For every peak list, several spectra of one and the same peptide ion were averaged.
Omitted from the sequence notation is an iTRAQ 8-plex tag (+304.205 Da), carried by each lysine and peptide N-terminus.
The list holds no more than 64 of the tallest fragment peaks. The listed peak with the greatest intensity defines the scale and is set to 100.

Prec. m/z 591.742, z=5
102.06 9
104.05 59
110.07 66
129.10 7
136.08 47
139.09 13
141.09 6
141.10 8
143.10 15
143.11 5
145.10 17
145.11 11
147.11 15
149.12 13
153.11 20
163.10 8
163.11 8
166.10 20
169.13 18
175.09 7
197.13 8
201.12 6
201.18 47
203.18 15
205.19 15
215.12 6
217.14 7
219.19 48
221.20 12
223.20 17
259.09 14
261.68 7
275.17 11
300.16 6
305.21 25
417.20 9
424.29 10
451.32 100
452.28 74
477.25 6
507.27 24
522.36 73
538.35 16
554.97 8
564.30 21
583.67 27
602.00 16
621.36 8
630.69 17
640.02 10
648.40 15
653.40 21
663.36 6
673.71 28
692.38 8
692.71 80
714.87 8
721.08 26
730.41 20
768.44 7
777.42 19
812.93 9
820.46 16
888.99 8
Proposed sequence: FPVISEDKDHIEGILMAK
ID confidence: 0.99
Alternative assignments: none found
PTMs: only the fixed ones
Molecular formula: C113[13C]21H220N31[15N]3O37S
Calculated monoisotopic mass: 2953.6715 Da
Cleavages seen: 11 of 17
Protein: Magnesium and cobalt efflux protein CorC (corC, P0AE78)
Position in protein: 103-120
Fragment matches: 451.32 = y1 | 692.71 = b13³⁺ | 452.28 = b1 | 522.36 = y2 | 110.07 = imm H | 104.05 = imm M | 673.71 = b12³⁺ | 305.21 = intact tag | 653.40 = y3 | 730.41 = b14³⁺ | 169.13 = int(PV-CO) | 630.69 = b11³⁺ | 820.46 = b9²⁺ | 648.40 = b3 | 424.29 = a1 | 102.06 = imm E | 888.99 = b10²⁺ | 197.13 = int(PV) | 261.68 = y2²⁺ | 201.12 = int(IS) | 663.36 = int(DKD) | 300.16 = int(IEG)

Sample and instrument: Species sampled: Escherichia coli. The experiment used HCD for fragmentation.